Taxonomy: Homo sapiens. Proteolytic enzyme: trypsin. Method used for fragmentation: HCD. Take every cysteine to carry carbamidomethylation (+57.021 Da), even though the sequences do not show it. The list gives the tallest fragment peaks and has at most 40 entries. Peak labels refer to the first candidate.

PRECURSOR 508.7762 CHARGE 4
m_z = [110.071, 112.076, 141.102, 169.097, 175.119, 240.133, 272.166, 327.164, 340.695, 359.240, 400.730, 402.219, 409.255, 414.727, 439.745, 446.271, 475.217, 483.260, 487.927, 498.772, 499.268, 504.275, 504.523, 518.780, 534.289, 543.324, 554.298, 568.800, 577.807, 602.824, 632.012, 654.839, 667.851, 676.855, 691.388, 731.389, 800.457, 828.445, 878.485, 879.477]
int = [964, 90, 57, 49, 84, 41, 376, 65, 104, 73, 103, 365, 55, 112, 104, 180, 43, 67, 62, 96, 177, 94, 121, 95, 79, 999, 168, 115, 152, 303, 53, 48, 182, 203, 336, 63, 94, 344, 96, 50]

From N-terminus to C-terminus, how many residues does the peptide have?
19 residues long.

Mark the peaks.
175.119 y1 +R
359.240 y3 +AI
446.271 y4 +S
543.324 y5 +P
272.166 y5^2+
340.695 y6^2+ +H
878.485 y8 +PT
439.745 y8^2+
483.260 y9^2+ +S
518.780 y10^2+ +A
554.298 y11^2+ +A
602.824 y12^2+ +P
402.219 y12^3+
409.255 b3 +(ac)-PIR
691.388 b6 +PGQ
828.445 b7 +H
414.727 b7^2+
498.772 b9^2+ +PA
534.289 b10^2+ +A
577.807 b11^2+ +S
676.855 b13^2+ +PT
568.800 b11-H2O^2+
667.851 b13-H2O^2+
112.076 a1
800.457 a7
504.275 precursor-H2O^4+
504.523 precursor-NH3^4+
141.102 int(PA-CO)
169.097 int(PA)
240.133 int(PAA)
327.164 int(PAAS)
110.071 H immonium

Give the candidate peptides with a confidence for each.
(ac)-PIRPGQHPAASPTHPSAIR
ID confidence: confident, 99%
Other contenders: nothing close

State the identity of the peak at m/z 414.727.
That peak, m/z 414.727, is b7^2+: the first 7 residues (PIRPGQH), charge 2+.